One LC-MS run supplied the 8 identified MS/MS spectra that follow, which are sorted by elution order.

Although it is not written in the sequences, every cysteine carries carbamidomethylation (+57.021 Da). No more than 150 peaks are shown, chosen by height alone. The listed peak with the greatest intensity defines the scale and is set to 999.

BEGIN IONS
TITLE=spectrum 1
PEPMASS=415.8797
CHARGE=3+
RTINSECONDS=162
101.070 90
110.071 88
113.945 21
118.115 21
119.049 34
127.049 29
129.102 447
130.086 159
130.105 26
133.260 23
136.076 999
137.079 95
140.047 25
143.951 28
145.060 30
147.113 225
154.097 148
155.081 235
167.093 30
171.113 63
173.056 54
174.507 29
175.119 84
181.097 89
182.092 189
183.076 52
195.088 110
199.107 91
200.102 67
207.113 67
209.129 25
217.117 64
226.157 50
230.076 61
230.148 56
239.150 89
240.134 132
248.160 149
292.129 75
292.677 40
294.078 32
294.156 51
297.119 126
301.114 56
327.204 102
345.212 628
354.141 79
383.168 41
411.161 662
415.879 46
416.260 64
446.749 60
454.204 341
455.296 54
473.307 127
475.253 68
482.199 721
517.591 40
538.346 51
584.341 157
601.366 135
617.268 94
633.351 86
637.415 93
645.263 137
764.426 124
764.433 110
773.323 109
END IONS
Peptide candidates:
1) [Gln->pyro-Glu]-QANGGAYQKPTK (prob. 0.99)
Molecular formula: C54H84N16O18 | Order not shown by the fragments: Q1-A2
What each peak is:
147.113: y1
248.160: y2
345.212: y3
473.307: y4
601.366: y5
764.433: y6
446.749: y8++
183.076: b2
297.119: b3
354.141: b4
411.161: b5
482.199: b6
645.263: b7
773.323: b8
129.102: y1-H2O
130.086: y1-NH3
230.148: y2-H2O
327.204: y3-H2O
455.296: y4-H2O
584.341: y5-NH3
292.677: y5-NH3++
155.081: a2
383.168: a5
454.204: a6
617.268: a7
415.879: precursor+++
171.113: internal PT-CO
181.097: internal PT-H2O
199.107: internal PT
226.157: internal KP
292.129: internal YQ
101.070: immonium Q
136.076: immonium Y
130.105: y1-H2O isotope
137.079: immonium Y isotope

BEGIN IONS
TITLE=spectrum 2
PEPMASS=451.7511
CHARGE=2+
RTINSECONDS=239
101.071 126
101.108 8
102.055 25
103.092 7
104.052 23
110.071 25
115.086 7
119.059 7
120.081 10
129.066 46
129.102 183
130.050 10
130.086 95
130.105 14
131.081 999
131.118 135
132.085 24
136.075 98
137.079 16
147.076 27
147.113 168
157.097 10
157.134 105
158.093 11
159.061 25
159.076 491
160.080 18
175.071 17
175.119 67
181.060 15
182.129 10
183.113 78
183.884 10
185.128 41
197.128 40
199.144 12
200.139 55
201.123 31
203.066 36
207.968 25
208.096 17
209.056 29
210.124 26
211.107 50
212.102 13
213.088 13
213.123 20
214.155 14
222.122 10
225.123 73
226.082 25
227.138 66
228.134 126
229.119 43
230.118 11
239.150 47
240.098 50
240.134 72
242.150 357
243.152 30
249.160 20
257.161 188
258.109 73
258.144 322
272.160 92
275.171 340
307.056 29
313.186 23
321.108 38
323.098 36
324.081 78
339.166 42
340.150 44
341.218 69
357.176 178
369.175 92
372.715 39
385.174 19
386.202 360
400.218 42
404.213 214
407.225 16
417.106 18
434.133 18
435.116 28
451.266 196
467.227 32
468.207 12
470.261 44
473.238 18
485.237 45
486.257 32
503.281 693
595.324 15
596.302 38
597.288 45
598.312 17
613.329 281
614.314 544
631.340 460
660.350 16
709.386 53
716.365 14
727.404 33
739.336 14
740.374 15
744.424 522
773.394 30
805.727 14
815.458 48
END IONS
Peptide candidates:
1) SALQVEQK (prob. 0.99)
Molecular formula: C38H67N11O14 | Order not shown by the fragments: none
What each peak is:
147.113: y1
275.171: y2
404.213: y3
503.281: y4
631.340: y5
744.424: y6
372.715: y6++
815.458: y7
159.076: b2
272.160: b3
400.218: b4
129.102: y1-H2O
130.086: y1-NH3
257.161: y2-H2O
258.144: y2-NH3
386.202: y3-H2O
486.257: y4-NH3
613.329: y5-H2O
614.314: y5-NH3
727.404: y6-NH3
131.081: a2
157.134: internal AL-CO
185.128: internal AL
200.139: internal QV-CO
201.123: internal VE-CO
211.107: internal VE-H2O
214.155: internal LQ-CO
228.134: internal QV
229.119: internal VE
240.098: internal EQ-H2O
242.150: internal LQ
258.109: internal EQ
313.186: internal ALQ
339.166: internal QVE-H2O
341.218: internal LQV
357.176: internal QVE
470.261: internal LQVE
485.237: internal QVEQ
101.071: immonium Q
101.108: immonium K
102.055: immonium E
130.105: y1-H2O isotope
132.085: a2 isotope
160.080: b2 isotope
243.152: internal LQ isotope

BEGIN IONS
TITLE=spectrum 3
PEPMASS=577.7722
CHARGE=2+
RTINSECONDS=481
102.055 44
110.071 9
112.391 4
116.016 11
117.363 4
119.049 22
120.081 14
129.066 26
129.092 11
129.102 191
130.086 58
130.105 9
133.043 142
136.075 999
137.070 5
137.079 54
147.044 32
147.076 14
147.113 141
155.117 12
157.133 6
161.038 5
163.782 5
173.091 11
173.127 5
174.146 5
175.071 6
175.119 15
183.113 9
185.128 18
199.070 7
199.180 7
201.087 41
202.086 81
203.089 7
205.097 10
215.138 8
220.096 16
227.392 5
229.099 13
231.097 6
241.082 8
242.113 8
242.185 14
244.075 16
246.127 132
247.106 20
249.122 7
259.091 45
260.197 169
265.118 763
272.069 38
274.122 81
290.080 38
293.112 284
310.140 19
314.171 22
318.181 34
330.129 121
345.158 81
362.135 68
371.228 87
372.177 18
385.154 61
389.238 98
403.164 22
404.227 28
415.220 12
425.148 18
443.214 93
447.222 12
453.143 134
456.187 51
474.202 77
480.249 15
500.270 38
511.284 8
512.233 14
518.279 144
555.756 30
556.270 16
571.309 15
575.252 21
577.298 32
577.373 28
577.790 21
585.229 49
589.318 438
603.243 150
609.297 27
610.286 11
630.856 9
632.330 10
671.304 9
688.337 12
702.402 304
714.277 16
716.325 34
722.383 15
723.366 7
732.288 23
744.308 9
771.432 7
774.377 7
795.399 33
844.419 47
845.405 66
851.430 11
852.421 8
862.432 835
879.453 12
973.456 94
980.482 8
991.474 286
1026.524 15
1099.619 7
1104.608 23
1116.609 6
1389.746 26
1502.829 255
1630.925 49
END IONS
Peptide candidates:
1) YECLAEEIK (prob. 0.99)
Molecular formula: C50H79N11O18S | Order not shown by the fragments: none
What each peak is:
147.113: y1
260.197: y2
389.238: y3
518.279: y4
589.318: y5
702.402: y6
862.432: y7
991.474: y8
293.112: b2
453.143: b3
129.102: y1-H2O
130.086: y1-NH3
242.185: y2-H2O
371.228: y3-H2O
500.270: y4-H2O
571.309: y5-H2O
844.419: y7-H2O
845.405: y7-NH3
973.456: y8-H2O
265.118: a2
425.148: a3
157.133: internal LA-CO
173.091: internal AE-CO
185.128: internal LA
201.087: internal AE
231.097: internal EE-CO
241.082: internal EE-H2O
246.127: internal CL-CO
259.091: internal EE
272.069: internal EC-H2O
274.122: internal CL
290.080: internal EC
314.171: internal LAE
330.129: internal AEE
345.158: internal CLA
372.177: internal EEI
385.154: internal ECL-H2O
403.164: internal ECL
443.214: internal LAEE
474.202: internal ECLA
102.055: immonium E
133.043: immonium C(cam)
136.075: immonium Y
130.105: y1-H2O isotope
137.079: immonium Y isotope

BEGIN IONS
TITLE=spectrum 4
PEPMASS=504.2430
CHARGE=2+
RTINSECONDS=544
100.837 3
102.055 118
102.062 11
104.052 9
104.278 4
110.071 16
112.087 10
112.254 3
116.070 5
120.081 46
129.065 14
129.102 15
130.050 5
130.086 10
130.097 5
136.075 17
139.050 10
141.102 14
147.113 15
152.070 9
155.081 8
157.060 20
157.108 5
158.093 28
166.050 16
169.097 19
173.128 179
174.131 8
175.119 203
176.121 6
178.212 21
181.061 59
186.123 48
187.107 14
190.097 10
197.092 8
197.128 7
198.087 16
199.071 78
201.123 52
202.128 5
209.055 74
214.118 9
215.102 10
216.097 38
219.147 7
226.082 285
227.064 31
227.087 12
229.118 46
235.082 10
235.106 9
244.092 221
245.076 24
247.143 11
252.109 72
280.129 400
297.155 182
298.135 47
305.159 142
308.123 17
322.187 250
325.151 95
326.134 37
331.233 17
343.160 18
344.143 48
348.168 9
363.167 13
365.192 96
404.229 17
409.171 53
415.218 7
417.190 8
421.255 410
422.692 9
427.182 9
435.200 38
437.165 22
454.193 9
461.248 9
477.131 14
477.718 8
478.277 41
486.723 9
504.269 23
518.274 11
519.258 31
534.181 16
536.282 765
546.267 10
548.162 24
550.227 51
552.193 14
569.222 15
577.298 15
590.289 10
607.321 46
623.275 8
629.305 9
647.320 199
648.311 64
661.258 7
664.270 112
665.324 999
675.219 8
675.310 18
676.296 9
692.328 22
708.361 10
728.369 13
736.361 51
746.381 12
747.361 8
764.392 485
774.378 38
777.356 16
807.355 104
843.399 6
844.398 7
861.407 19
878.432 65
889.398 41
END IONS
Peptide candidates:
1) ENVEDVFR (prob. 0.99)
Molecular formula: C43H66N12O16 | Order not shown by the fragments: none
What each peak is:
175.119: y1
322.187: y2
421.255: y3
536.282: y4
665.324: y5
764.392: y6
878.432: y7
244.092: b2
343.160: b3
157.108: y1-H2O
158.093: y1-NH3
305.159: y2-NH3
404.229: y3-NH3
518.274: y4-H2O
519.258: y4-NH3
746.381: y6-H2O
747.361: y6-NH3
861.407: y7-NH3
226.082: b2-H2O
227.064: b2-NH3
325.151: b3-H2O
326.134: b3-NH3
454.193: b4-H2O
569.222: b5-H2O
102.055: a1
216.097: a2
186.123: internal NV-CO
187.107: internal DV-CO
201.123: internal VE-CO
214.118: internal NV
215.102: internal DV
219.147: internal VF-CO
229.118: internal VE
245.076: internal ED
247.143: internal VF
344.143: internal VED
112.087: immonium R-NH3
120.081: immonium F
176.121: y1 isotope
202.128: internal VE-CO isotope
227.087: b2-H2O isotope
Likely interfering peptide: NHLIEEINDEMR (3+), giving b2 252.109, b3 365.192, y3 435.200, b4 478.277, y4 550.227, b5 607.321, y5 664.270, b6 736.361, y6 777.356

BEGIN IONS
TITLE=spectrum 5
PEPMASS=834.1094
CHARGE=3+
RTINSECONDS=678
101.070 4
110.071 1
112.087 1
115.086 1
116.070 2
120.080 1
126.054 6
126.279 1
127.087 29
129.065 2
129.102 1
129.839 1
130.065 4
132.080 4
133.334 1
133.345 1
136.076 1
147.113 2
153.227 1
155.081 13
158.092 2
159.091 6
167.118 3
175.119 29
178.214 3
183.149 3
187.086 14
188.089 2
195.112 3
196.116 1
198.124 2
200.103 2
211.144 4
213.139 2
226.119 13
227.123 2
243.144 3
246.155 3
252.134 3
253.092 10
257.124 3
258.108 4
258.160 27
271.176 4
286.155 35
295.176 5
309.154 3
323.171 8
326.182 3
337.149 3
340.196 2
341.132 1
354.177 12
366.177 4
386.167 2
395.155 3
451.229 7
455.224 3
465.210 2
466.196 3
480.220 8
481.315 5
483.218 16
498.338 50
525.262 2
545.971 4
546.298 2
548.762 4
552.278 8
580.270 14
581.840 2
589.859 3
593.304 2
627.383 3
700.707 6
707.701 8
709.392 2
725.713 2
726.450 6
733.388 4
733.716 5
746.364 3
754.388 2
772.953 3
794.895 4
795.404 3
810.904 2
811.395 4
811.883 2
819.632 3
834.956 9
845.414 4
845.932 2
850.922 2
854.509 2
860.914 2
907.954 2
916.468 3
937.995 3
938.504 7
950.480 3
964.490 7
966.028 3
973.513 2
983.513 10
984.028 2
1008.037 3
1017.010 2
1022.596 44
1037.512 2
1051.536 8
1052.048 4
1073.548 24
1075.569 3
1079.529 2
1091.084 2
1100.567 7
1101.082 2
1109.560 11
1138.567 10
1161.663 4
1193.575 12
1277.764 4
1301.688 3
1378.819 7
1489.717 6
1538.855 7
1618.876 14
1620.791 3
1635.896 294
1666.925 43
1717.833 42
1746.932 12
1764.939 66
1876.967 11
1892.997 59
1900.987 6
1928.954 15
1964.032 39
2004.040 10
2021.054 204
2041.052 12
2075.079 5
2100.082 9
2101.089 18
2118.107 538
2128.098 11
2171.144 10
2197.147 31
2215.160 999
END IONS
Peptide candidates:
1) VWPPGAQEPCTVRPAQVEPLLR (prob. 0.90)
Molecular formula: C112H178N32O31S | Order not shown by the fragments: V1-W2, V12-R13, P14-A15, P19-L21
What each peak is:
175.119: y1
498.338: y4
627.383: y5
726.450: y6
854.509: y7
1022.596: y9
1277.764: y11
1378.819: y12
1538.855: y13
1635.896: y14
1764.939: y15
1892.997: y16
1964.032: y17
2021.054: y18
2118.107: y19
2215.160: y20
286.155: b2
158.092: y1-NH3
271.176: y2-NH3
481.315: y4-NH3
1161.663: y10-NH3
1618.876: y14-NH3
1746.932: y15-H2O
937.995: y16-H2O++
973.513: y17-H2O++
2004.040: y18-NH3
2100.082: y19-H2O
2101.089: y19-NH3
2197.147: y20-H2O
258.160: a2
127.087: internal PG-CO
129.065: internal GA
155.081: internal PG
167.118: internal PP-CO
183.149: internal PL-CO
195.112: internal PP
200.103: internal AQ
211.144: internal PL
226.119: internal PGA
252.134: internal PPG
257.124: internal GAQ
258.108: internal QE
323.171: internal PPGA
354.177: internal PGAQ
386.167: internal GAQE
451.229: internal PPGAQ
483.218: internal PGAQE
525.262: internal PAQVE
580.270: internal PPGAQE
101.070: immonium Q
112.087: immonium R-NH3
159.091: immonium W
227.123: internal PGA isotope

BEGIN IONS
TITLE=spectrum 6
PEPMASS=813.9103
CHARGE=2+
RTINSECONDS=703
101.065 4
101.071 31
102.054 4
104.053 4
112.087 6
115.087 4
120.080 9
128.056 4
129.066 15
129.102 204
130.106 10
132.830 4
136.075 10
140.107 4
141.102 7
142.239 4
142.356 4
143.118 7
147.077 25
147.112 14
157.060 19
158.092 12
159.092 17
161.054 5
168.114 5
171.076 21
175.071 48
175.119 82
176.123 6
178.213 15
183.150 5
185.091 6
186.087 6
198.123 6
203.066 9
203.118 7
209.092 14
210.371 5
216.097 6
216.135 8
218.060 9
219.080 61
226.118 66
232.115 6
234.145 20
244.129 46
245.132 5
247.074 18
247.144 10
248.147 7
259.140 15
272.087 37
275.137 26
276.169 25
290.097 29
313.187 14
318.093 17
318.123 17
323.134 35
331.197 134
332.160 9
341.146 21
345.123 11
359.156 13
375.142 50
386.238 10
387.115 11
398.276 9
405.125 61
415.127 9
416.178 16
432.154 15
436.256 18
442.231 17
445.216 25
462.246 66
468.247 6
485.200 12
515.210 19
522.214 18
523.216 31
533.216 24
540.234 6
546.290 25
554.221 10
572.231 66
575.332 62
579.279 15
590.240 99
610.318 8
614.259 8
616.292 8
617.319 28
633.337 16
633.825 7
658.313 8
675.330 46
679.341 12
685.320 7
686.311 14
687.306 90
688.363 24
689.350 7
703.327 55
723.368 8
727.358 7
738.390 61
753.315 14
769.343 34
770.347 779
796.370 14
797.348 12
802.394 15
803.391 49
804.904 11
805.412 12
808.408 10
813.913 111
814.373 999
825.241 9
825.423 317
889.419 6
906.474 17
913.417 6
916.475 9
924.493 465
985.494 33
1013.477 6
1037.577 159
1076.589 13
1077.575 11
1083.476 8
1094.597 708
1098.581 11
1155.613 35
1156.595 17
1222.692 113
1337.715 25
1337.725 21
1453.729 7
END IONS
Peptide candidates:
1) SSDDKGIVSYLWTR (prob. 0.99)
Molecular formula: C72H111N19O24 | Order not shown by the fragments: none
What each peak is:
175.119: y1
276.169: y2
462.246: y3
575.332: y4
738.390: y5
825.423: y6
924.493: y7
1037.577: y8
1094.597: y9
1222.692: y10
1337.725: y11
175.071: b2
290.097: b3
405.125: b4
533.216: b5
590.240: b6
703.327: b7
802.394: b8
889.419: b9
445.216: b9++
158.092: y1-NH3
259.140: y2-NH3
906.474: y7-H2O
1076.589: y9-H2O
1077.575: y9-NH3
157.060: b2-H2O
272.087: b3-H2O
387.115: b4-H2O
515.210: b5-H2O
572.231: b6-H2O
685.320: b7-H2O
147.077: a2
675.330: a7
804.904: precursor-H2O++
813.913: precursor++
203.066: internal SD
216.135: internal DK-CO
244.129: internal DK
318.093: internal SDD
359.156: internal DDK
398.276: internal KGIV
416.178: internal DDKG
112.087: immonium R-NH3
136.075: immonium Y
159.092: immonium W
176.123: y1 isotope
245.132: internal DK isotope
805.412: precursor-H2O++ isotope

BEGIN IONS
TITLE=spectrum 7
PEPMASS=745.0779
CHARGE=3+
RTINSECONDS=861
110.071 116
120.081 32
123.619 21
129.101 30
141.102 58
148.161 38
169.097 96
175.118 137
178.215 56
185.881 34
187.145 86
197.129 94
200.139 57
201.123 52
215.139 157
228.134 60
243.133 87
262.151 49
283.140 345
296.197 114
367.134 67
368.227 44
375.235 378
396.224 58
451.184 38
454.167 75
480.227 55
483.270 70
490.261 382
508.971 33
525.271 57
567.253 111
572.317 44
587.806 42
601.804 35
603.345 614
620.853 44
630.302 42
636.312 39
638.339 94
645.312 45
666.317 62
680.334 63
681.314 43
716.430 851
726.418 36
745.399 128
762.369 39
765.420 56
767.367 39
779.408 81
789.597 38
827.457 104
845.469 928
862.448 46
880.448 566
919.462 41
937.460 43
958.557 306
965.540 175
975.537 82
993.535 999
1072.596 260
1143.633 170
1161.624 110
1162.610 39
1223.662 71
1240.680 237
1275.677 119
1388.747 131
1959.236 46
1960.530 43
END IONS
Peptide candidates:
1) LTVLSHNDLPANLEILDISR (prob. 0.99)
Molecular formula: C98H165N27O32 | Order not shown by the fragments: L1-T2, V3-N7
What each peak is:
175.118: y1
262.151: y2
375.235: y3
490.261: y4
603.345: y5
716.430: y6
845.469: y7
958.557: y8
1072.596: y9
1143.633: y10
572.317: y10++
1240.680: y11
620.853: y11++
215.139: b2
765.420: b7
880.448: b8
993.535: b9
1161.624: b11
1275.677: b12
638.339: b12++
1388.747: b13
827.457: y7-H2O
1223.662: y11-NH3
197.129: b2-H2O
296.197: b3-H2O
862.448: b8-H2O
975.537: b9-H2O
187.145: a2
965.540: a9
141.102: internal PA-CO
169.097: internal PA
200.139: internal NL-CO
201.123: internal TV
228.134: internal NL
243.133: internal LE
283.140: internal PAN
367.134: internal HND
396.224: internal LPAN
454.167: internal SHND
110.071: immonium H

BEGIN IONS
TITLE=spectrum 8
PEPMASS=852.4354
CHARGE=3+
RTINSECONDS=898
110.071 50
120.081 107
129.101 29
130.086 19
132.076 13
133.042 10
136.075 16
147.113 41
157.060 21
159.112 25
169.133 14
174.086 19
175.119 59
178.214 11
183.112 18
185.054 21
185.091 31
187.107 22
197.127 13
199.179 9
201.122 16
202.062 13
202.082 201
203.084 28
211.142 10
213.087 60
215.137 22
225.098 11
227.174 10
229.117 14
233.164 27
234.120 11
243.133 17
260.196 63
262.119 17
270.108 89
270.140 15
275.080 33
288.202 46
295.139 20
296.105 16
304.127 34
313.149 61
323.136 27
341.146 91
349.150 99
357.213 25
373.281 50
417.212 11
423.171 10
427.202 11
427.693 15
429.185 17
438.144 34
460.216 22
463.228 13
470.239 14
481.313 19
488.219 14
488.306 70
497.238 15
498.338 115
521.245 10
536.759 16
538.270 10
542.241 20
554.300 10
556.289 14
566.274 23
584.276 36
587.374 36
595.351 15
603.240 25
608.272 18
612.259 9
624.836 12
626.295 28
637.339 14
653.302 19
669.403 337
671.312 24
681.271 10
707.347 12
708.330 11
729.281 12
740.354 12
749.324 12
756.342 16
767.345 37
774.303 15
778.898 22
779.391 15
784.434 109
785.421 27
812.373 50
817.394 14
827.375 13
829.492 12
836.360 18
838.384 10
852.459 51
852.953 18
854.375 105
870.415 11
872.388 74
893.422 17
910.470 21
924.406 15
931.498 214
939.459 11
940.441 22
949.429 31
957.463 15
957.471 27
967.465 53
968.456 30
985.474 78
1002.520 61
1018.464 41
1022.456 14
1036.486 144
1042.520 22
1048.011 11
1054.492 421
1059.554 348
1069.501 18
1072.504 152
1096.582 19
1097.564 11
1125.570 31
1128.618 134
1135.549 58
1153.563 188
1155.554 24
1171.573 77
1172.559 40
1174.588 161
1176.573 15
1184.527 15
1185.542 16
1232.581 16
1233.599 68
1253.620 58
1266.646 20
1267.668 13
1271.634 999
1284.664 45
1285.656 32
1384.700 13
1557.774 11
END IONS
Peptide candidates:
1) ELGFHSNSISVIPDGAFDGNPLLR (prob. 0.99)
Molecular formula: C114H175N31O36 | Order not shown by the fragments: E1-L2, G3-H5, N7-S8, G15-A16, G19-N20, P21-L22
What each peak is:
175.119: y1
288.202: y2
498.338: y4
669.403: y6
784.434: y7
931.498: y8
1059.554: y10
1174.588: y11
1271.634: y12
243.133: b2
584.276: b5
671.312: b6
872.388: b8
985.474: b9
1072.504: b10
536.759: b10++
1171.573: b11
1284.664: b12
481.313: y4-NH3
595.351: y5-NH3
1042.520: y10-NH3
1253.620: y12-H2O
566.274: b5-H2O
653.302: b6-H2O
767.345: b7-H2O
854.375: b8-H2O
427.693: b8-H2O++
967.465: b9-H2O
968.456: b9-NH3
1054.492: b10-H2O
1153.563: b11-H2O
1266.646: b12-H2O
740.354: b14-NH3++
1069.501: b21-NH3++
215.137: a2
556.289: a5
957.471: a9
159.112: internal SV-CO
174.086: internal SN-CO
183.112: internal SI-H2O
185.091: internal PD-CO
187.107: internal SV
199.179: internal LL-CO
201.122: internal SI
202.082: internal SN
211.142: internal IP
213.087: internal PD
225.098: internal HS
227.174: internal LL
270.108: internal PDG
341.146: internal PDGA
429.185: internal GFHS
603.240: internal PDGAFD
110.071: immonium H
120.081: immonium F
203.084: internal SN isotope

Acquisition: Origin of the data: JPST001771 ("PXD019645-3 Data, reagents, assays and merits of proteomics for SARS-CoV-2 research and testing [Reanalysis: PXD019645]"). Sample details: material: cells. Protein cleavage by trypsin. Instrument for these spectra: Orbitrap Fusion Lumos.